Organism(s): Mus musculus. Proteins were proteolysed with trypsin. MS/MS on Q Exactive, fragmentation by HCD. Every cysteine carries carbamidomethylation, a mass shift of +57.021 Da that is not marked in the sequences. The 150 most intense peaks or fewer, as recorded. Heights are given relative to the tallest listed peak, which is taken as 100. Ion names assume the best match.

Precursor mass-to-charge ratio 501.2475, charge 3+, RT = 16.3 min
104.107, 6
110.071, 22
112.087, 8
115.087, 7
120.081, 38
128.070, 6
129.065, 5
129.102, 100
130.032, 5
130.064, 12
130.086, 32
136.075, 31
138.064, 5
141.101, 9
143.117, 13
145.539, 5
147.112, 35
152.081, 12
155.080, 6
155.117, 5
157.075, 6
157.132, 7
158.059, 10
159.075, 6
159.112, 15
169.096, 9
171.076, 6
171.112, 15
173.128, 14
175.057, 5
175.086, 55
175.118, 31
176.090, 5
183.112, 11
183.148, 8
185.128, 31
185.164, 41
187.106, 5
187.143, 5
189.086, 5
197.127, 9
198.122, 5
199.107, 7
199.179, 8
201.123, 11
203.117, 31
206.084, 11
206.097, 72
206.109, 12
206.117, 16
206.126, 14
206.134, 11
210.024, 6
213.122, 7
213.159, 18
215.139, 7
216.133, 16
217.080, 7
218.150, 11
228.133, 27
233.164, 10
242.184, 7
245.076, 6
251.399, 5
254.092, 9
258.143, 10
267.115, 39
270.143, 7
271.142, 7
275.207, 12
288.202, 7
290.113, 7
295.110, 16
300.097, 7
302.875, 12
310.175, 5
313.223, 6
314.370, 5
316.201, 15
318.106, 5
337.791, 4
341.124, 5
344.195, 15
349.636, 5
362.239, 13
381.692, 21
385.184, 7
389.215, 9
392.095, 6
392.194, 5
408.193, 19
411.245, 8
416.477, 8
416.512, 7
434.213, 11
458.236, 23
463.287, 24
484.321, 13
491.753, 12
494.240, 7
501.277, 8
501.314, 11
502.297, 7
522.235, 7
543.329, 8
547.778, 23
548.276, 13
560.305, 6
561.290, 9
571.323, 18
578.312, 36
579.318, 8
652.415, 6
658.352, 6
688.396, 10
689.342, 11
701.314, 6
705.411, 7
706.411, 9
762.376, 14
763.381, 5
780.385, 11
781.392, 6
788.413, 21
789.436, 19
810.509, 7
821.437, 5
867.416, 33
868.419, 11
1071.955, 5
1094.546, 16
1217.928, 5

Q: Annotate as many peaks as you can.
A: y1 147.112 | y2 275.207 | y3 362.239 | y4 463.287 | y5 578.312 | y6 780.385 | y7 867.416 | y7++ 434.213 | y10 1094.546 | y10++ 547.778 | b2 295.110 | b3 408.193 | b5 522.235 | y1-H2O 129.102 | y1-NH3 130.086 | y5-H2O 560.305 | y5-NH3 561.290 | y6-H2O 762.376 | y6-H2O++ 381.692 | b3-CH4SO 344.195 | b5-CH4SO 458.236 | b6-CH4SO 571.323 | b7-CH4SO 658.352 | a2 267.115 | a5 494.240 | int. IGG 228.133 | int. GLS 258.143 | imm F 120.081 | y10++ iso1 548.276 | y5 iso1 579.318 | y6-H2O iso1 763.381 | y6 iso1 781.392 | y7 iso1 868.419

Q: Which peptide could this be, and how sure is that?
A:
  M(ox)FIGGLSW(ox)DTSKK: strong